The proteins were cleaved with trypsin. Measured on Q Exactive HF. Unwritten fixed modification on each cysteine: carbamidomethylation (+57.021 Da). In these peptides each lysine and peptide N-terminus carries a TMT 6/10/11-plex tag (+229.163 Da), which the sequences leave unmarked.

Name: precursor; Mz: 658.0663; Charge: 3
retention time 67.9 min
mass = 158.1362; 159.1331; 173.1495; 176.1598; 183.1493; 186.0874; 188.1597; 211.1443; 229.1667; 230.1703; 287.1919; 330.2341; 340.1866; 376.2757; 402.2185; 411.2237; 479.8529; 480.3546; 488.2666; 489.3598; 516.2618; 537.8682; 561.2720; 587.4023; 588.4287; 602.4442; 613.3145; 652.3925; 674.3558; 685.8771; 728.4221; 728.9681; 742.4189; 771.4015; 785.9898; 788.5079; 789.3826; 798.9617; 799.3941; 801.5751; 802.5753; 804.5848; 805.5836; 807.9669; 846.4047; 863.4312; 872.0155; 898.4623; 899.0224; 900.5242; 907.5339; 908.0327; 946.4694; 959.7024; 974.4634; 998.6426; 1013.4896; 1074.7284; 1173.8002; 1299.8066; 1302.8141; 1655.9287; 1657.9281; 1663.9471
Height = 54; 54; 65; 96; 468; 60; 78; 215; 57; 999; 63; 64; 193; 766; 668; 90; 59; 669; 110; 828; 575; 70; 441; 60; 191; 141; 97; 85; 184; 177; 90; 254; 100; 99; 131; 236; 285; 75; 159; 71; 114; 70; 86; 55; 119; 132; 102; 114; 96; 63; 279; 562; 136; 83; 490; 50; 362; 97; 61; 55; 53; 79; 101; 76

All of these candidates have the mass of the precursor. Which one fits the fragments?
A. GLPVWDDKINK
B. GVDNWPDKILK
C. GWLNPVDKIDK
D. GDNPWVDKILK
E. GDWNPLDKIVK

D, i.e. GDNPWVDKILK. Matches (b and y ions) = 3 for A, 13 for B, 3 for C, 21 for D and 9 for E.

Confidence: 0.99
Assignments: 230.1703: cleaved tag; 489.3598: y2; 376.2757: y1; 480.3546: y4++; 402.2185: b2; 516.2618: b3; 1013.4896: b7; 728.9681: y8++; 685.8771: b8++; 799.3941: b5; 602.4442: y3; 785.9898: y9++; 898.4623: b6; 488.2666: a3; 742.4189: b9++; 771.4015: a5; 613.3145: b4; 1074.7284: y5; 652.3925: prec-NH3+++; 959.7024: y4; 798.9617: b10++; 537.8682: y5++; 287.1919: b1; 1173.8002: y6; 587.4023: y6++